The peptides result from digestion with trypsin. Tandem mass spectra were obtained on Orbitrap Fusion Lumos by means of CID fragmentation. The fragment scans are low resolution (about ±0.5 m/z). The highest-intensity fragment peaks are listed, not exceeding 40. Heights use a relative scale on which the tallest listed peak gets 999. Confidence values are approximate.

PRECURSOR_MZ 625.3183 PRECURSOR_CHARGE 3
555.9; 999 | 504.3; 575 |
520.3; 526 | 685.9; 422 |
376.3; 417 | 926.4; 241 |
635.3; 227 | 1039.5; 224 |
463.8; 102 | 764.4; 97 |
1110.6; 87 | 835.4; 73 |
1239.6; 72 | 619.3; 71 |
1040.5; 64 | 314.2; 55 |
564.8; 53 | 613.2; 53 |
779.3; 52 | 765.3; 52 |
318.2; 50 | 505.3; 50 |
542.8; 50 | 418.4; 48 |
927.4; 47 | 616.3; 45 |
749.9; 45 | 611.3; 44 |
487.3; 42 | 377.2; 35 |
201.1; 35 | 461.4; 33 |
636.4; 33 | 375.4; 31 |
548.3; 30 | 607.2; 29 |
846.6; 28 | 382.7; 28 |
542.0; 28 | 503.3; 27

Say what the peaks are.
y3 2+: 318.2
y1: 376.3
y1 isotope: 377.2
y4 2+: 382.7
y5 2+: 418.4
b6 2+: 463.8
y2-NH3: 487.3
y2: 504.3
y2 isotope: 505.3
b7 2+: 520.3
y7 2+: 548.3
b8 2+: 555.9
b9-H2O 2+: 611.3
y3: 635.3
y3 isotope: 636.4
b10 2+: 685.9
b11 2+: 749.9
y4: 764.4
b5: 779.3
y5: 835.4
b6: 926.4
b6 isotope: 927.4
b7: 1039.5
b7 isotope: 1040.5
b8: 1110.6
b9: 1239.6

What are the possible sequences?
[+229.1629]-DM[+15.9949]TDAFLAEMQK[+229.1629] (99%)

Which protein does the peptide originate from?
Cytochrome P450 2D26 (Cyp2d26, P10634), residues 273 to 284 (shared; other genes: 1).

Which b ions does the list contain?
b5, b6, b7, b8, b9, b10 and b11.

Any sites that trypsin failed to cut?
None present.

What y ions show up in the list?
y1, y2, y3, y4, y5 and y7.